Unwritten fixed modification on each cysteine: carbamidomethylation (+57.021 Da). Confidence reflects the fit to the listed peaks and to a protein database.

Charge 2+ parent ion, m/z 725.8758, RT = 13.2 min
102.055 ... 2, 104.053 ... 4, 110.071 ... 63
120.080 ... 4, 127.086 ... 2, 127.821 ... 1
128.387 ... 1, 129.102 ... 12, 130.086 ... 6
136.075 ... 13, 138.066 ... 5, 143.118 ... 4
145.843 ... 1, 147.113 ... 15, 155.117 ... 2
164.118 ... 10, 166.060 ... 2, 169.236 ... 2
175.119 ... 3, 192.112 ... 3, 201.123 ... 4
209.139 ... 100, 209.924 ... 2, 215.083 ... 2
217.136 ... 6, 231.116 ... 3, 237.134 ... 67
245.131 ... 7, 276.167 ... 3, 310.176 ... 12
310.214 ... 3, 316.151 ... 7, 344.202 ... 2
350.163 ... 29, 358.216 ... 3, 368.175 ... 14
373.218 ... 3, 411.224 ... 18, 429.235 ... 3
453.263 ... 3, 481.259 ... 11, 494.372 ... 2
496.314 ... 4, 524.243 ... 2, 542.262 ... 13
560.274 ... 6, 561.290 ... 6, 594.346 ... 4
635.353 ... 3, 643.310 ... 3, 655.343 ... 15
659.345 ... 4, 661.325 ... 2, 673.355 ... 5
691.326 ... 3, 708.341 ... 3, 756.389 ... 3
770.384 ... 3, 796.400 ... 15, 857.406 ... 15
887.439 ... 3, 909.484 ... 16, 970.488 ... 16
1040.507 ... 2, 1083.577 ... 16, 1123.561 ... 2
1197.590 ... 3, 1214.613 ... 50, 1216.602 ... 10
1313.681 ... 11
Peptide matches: {"HVMLLSDLMTYK": 0.99}
Modifications: none
Theoretical neutral mass: 1449.7360 Da
Mass error: +0.7 ppm
Bond coverage: 10 of 11
Residues the ladder does not order: S6-D7
Ions assigned: M immonium = 104.053, H immonium = 110.071, y1-H2O+ = 129.102, y1-NH3+ = 130.086, Y immonium = 136.075, y1+ = 147.113, int LS = 201.123, a2+ = 209.139, int ML-CO = 217.136, int VM = 231.116, b2+ = 237.134, int ML = 245.131, y2+ = 310.176, int LSD = 316.151, int VML = 344.202, b3-H2O+ = 350.163, int MLL = 358.216, b3+ = 368.175, y3+ = 411.224, int LLSD = 429.235, a4+ = 453.263, b4+ = 481.259, y4+ = 542.262, b5+ = 594.346, y5+ = 655.343, b7+ = 796.400, y7+ = 857.406, b8+ = 909.484, y8+ = 970.488, y9+ = 1083.577, b10-H2O+ = 1123.561, y10-NH3+ = 1197.590, y10+ = 1214.613, y11+ = 1313.681

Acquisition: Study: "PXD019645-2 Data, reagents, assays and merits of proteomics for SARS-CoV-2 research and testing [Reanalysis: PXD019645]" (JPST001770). Proteins were proteolysed with trypsin. Spectrometer: Orbitrap Fusion Lumos.